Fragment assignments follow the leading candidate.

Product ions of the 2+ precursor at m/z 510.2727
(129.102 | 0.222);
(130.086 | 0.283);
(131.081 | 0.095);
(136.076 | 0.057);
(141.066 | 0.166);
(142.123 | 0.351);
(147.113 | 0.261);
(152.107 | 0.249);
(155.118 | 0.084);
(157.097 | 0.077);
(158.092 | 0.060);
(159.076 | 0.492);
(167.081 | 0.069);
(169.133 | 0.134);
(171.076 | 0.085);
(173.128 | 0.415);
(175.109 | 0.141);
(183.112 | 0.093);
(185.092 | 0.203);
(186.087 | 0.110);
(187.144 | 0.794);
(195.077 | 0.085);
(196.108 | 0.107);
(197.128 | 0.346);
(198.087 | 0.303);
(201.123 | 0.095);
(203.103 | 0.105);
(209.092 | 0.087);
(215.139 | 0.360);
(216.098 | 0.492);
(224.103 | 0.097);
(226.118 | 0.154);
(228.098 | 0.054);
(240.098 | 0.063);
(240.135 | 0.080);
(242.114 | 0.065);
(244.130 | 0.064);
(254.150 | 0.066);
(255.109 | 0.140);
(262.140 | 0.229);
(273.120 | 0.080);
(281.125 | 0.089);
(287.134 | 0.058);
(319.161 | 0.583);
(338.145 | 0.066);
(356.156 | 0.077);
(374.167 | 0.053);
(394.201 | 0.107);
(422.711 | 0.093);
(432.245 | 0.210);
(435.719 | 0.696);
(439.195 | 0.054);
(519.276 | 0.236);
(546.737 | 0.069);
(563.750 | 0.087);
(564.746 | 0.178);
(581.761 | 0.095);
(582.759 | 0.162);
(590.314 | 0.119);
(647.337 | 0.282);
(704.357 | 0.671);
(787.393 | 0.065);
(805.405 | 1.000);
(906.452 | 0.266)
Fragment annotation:
mz,ion
147.113,y1 +K
262.140,y2 +D
319.161,y3 +G
432.245,y4 +I
519.276,y5 +S
590.314,y6 +A
647.337,y7 +G
704.357,y8 +G
805.405,y9 +T
906.452,y10 +T
215.139,b2 +LT
129.102,y1-H2O
130.086,y1-NH3
244.130,y2-H2O
787.393,y9-H2O
394.201,y9-H2O^2+
197.128,b2-H2O
187.144,a2
131.081,int. TG-CO
141.066,int. TG-H2O
159.076,int. TG
173.128,int. SI-CO
175.109,int. TT-CO
183.112,int. SI-H2O
185.092,int. TT-H2O
186.087,int. GGA
198.087,int. TGG-H2O
201.123,int. SI
203.103,int. TT
216.098,int. TGG
273.120,int. GGAS
287.134,int. TGGA
Best candidate: LTTGGASIGDK
How sure: almost certain
Lower-ranked matches: none close
Mods: none
Theoretical neutral mass: 1018.5295 Da
Error: +1.3 ppm
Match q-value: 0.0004
Species: Mytilus galloprovincialis
Order not shown by the fragments: none

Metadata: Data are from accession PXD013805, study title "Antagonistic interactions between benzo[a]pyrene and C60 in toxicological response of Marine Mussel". The sample derives from Mytilus galloprovincialis. Sample details: material: digestive gland. Proteolysis was carried out with trypsin. Note that the instrument was LTQ Orbitrap Velos.